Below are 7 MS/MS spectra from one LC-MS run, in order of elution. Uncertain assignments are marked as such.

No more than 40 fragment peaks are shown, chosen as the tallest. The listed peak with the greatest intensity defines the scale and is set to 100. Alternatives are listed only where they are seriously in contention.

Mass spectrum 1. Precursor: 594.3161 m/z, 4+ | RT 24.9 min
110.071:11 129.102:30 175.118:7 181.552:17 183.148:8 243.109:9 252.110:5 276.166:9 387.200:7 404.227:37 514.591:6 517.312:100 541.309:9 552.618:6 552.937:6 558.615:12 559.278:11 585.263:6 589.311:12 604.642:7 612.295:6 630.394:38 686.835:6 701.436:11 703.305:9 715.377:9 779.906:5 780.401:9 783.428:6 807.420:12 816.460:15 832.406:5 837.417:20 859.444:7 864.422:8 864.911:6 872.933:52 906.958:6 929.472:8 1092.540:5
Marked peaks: y1 +R (175.118); y2 +T (276.166); y3 +Q (404.227); y4 +L (517.312); y5 +I (630.394); y6 +A (701.436); y7 +D (816.460); b14^2 (715.377); b15^2 +E (779.906); b16^2 +D (837.417); b16^3 (558.615); b17^2 +A (872.933); b18^2 +I (929.472); y3-NH3 (387.200); b17-NH3^2 (864.422); b15^2+i (780.401)
Best match: KIVEAC(cam)KAKTDAGGEDAILQTR (0.90)
Molecular formula: C99H172N30O35S
Calculated monoisotopic mass: 2373.2322 Da
Bond coverage: 8 of 21
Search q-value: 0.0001
Precursor neutral mass: 2373.235 Da

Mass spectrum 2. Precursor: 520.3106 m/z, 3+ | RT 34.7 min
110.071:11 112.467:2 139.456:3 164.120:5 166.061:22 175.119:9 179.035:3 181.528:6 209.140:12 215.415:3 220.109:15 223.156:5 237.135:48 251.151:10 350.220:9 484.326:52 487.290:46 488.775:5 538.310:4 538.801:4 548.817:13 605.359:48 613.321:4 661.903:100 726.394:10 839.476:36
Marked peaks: y1 +R (175.119); y4 +PVL (484.326); y10^2 (548.817); y11^2 +L (605.359); y12^2 +L (661.903); y13^3 +H (487.290); b2 +VH (237.135); b3 +L (350.220); b10^2 (538.310); a2 (209.140); int HL-CO (223.156); int HL (251.151); imm. H (110.071)
Best match: VHLLGRVGQDPVLR (0.90)
Molecular formula: C69H119N23O18
Calculated monoisotopic mass: 1557.9103 Da
Bond coverage: 6 of 13
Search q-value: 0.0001
Precursor neutral mass: 1557.910 Da

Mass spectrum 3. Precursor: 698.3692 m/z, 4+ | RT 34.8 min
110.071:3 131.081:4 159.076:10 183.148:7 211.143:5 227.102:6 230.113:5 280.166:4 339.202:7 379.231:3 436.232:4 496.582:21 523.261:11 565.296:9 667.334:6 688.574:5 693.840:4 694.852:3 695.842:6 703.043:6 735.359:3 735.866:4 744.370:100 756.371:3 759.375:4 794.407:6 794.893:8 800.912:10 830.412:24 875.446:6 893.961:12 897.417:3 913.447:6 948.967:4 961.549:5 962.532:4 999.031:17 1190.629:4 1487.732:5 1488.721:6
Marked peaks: y7 (875.446); y12^2 (667.334); y13^2 +G (695.842); y14 +P (1487.732); y14^2 (744.370); y14^3 (496.582); y15^2 +I (800.912); y17^2 +SV (893.961); y19^2 +PI (999.031); b2 +SA (159.076); b3 +A (230.113); b8 (794.407); b12 (1190.629); y14-H2O^2 (735.359); a2 (131.081); int PI-CO (183.148); int PI (211.143); int PE (227.102); int PIQ (339.202); int PEPIQ (565.296); imm. H (110.071); y14-H2O^2+i (735.866)
Best match: SAAPEPIQPISVIPGSGGEKGSHKYQR (0.90)
Molecular formula: C122H196N36O39
Calculated monoisotopic mass: 2789.4460 Da
Bond coverage: 9 of 26
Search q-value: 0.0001
Precursor neutral mass: 2789.448 Da

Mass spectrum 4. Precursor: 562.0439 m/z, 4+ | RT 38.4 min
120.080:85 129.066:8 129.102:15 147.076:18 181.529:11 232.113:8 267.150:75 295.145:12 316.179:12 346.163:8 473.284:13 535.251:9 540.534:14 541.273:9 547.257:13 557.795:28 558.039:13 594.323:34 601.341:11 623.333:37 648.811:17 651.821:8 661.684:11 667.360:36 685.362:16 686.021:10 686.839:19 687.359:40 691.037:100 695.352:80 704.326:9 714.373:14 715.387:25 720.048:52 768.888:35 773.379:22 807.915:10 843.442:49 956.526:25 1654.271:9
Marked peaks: y5^2 (316.179); y10^2 (623.333); y11^2 +Q (687.359); y16^3 (667.360); y17^3 +A (691.037); y18^3 +S (720.048); b7 (773.379); b14^2 (807.915); b15^2 +A (843.442); a2 (147.076); parent-NH3^4 (557.795)
Best match: SSALREEVQSLREEAEKQR (0.90)
Molecular formula: C91H157N31O35
Calculated monoisotopic mass: 2244.1458 Da
Bond coverage: 8 of 18
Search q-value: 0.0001
Precursor neutral mass: 2244.146 Da

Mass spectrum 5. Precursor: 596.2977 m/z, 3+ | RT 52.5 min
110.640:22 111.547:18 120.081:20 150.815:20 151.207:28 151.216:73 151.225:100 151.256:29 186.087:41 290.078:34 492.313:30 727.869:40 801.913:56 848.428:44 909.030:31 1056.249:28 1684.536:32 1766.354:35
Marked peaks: y7 (848.428); y12^2 (727.869); b2 +GQ (186.087); imm. F (120.081)
Best match: GQFSEVYKATC(cam)LLDR (0.60) / none of these (0.40)
Precursor neutral mass: 1785.871 Da

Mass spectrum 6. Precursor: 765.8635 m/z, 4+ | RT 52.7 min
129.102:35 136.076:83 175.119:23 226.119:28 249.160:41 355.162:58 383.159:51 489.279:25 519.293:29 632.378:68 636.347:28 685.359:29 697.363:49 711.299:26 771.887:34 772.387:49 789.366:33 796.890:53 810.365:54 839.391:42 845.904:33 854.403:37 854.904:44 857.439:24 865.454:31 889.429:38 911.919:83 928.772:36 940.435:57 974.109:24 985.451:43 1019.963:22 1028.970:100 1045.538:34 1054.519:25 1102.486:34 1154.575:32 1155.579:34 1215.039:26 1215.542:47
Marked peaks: y1 +R (175.119); y4 +SLN (489.279); y5 +F (636.347); y7 +QT (865.454); y13^2 (796.890); y14^2 +D (854.403); y15^2 +D (911.919); y16^2 +F (985.451); y17^2 +S (1028.970); y18^2 +M(ox) (1102.486); y20^2 +PQ (1215.039); y20^3 (810.365); y23^3 +KNI (928.772); b4 (519.293); b5 +I (632.378); y17-H2O^2 (1019.963); a2 (249.160); int PQ (226.119); imm. Y (136.076); y14^2+i (854.904); y20^2+i (1215.542)
Best match: LYKNIPQM(ox)SFDDTEREPDQTFSLNR (0.99)
Molecular formula: C132H202N36O46S
Calculated monoisotopic mass: 3059.4295 Da
Bond coverage: 13 of 24
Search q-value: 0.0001
Precursor neutral mass: 3059.425 Da

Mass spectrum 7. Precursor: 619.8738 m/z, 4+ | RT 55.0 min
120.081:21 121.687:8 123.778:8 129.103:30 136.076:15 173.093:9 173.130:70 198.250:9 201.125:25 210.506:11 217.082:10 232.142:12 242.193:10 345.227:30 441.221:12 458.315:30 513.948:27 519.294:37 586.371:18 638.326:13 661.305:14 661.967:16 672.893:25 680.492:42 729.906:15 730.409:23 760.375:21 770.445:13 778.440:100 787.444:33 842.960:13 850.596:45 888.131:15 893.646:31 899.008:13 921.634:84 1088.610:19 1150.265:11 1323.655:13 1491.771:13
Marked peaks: y2 +GR (232.142); y3 +L (345.227); y4 +L (458.315); y5 +Q (586.371); y7 +SN (787.444); y10 +STL (1088.610); y13^2 +AGK (672.893); y14^2 +N (729.906); y15^2 +P (778.440); y15^3 (519.294); y18^2 +LGA (899.008); b6 (680.492); b8 +LG (850.596); b9 +A (921.634); int LS-CO (173.130); int LS (201.125); y14^2+i (730.409)
Best match: VLRVVLLGAPNAGKSTLSNQLLGR (0.90)
Molecular formula: C109H194N34O31
Calculated monoisotopic mass: 2475.4649 Da
Bond coverage: 11 of 23
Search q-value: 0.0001
Precursor neutral mass: 2475.466 Da

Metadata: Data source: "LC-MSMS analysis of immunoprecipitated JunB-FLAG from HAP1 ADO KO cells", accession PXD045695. Organism(s): Homo sapiens. Flag-Trap immunoprecipitation of JUNB-FLAG, on-bead reduction (DTT), alkylation (chloroacetamide), overnight Arg-C digestion, C18 desalting; nanoLC (Ultimate 3000, EASY-spray) coupled to Orbitrap Eclipse, label-free DDA. Sample details: strain: HAP1; material: cells; genotype: ADO knockout, transfected with JUNB-FLAG plasmid; health: chronic myelogenous leukemia derived cell line; treatment: non-targeting control siRNA; dose: 25 nM siRNA; medium: IMDM; extract: JUNB-FLAG immunoprecipitation (Flag-Trap), Arg-C digest. The instrument in this experiment was Orbitrap Eclipse; ions were fragmented by HCD.